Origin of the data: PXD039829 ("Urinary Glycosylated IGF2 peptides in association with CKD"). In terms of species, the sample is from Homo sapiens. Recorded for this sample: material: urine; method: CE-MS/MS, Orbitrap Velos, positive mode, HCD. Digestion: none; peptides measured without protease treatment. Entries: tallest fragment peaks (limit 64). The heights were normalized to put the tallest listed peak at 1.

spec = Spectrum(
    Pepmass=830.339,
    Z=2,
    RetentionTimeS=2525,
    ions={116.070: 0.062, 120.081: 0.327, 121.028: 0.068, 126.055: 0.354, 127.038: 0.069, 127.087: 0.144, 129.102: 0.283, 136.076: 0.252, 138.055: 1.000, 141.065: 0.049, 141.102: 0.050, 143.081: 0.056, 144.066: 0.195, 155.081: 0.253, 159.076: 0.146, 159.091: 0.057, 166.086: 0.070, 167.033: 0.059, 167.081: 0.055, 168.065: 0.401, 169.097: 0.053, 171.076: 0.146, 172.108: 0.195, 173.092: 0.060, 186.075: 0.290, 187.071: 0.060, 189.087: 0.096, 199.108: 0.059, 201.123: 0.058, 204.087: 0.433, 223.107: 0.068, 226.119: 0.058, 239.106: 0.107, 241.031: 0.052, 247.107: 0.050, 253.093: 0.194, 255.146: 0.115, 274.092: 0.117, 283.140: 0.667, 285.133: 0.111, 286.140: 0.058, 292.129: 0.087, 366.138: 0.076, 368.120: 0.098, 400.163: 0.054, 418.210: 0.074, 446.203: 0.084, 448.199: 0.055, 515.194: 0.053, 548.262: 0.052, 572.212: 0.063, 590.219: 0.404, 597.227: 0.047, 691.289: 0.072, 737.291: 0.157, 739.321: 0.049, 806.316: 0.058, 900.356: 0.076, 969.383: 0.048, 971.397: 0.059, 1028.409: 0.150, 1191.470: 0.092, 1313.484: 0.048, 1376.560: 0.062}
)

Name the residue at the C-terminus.
F, phenylalanine.

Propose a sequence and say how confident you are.
DAPGQYGAYFHDDGF
Reliability: confident
Other possibilities: n/a

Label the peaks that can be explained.
y1 +F at 166.09, y2 +G at 223.11, y5 +HDD at 590.22, y6 +F at 737.29, y7 +Y at 900.36, y8 +A at 971.40, y9 +G at 1028.41, y10 +Y at 1191.47, y12 +GQ at 1376.56, b2 +DA at 187.07, y5-H2O at 572.21, a2 at 159.08, internal APG at 226.12, internal PGQ at 283.14, internal YGA at 292.13, internal HDD at 368.12, internal FHD at 400.16, internal PGQY at 446.20, internal YFH at 448.20, Imm-F at 120.08, Imm-Y at 136.08

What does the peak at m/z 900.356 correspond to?
Ion: y7. m/z: 900.356. Corresponds to the last 7 residues (YFHDDGF), charge 1+.

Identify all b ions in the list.
b2.